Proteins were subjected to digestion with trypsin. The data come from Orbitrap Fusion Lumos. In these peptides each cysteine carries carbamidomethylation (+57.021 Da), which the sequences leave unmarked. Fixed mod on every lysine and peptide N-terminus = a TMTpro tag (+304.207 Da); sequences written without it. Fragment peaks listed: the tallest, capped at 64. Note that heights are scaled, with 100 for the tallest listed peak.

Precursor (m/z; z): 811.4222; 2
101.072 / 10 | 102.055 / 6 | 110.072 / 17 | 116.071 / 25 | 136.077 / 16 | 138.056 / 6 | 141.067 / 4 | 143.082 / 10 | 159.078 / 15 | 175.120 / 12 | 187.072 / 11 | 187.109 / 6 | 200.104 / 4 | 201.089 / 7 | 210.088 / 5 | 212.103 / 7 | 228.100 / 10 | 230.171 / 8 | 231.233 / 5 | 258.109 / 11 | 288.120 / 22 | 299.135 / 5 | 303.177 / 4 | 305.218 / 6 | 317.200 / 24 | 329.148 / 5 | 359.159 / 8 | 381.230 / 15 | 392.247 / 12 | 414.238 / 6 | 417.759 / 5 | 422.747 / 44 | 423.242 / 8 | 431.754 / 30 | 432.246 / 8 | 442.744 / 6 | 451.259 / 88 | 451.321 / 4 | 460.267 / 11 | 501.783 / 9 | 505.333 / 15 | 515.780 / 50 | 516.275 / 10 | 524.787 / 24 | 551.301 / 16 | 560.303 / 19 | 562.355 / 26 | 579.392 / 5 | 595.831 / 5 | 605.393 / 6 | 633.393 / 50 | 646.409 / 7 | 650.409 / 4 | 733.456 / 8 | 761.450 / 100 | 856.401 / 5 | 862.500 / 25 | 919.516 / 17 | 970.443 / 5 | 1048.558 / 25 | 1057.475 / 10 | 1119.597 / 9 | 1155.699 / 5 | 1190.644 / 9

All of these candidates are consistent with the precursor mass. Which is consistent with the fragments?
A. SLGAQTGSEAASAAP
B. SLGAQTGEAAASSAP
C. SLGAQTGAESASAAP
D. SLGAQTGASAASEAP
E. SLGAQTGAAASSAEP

Chosen: B (SLGAQTGEAAASSAP). Match counts for b and y ions: 9 for A, 12 for B, 10 for C, 9 for D and 8 for E.

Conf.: 99%
Peak labels:
101.072 immonium Q
102.055 immonium E
116.071 y1
187.109 y2
258.109 int GEA
288.120 int TGE
305.218 cleaved tag
329.148 int GEAA
359.159 int TGEA
392.247 b1
505.333 b2
562.355 b3
605.393 a4
633.393 b4
733.456 a5
761.450 b5
862.500 b6
919.516 b7
1048.558 b8
1119.597 b9
1190.644 b10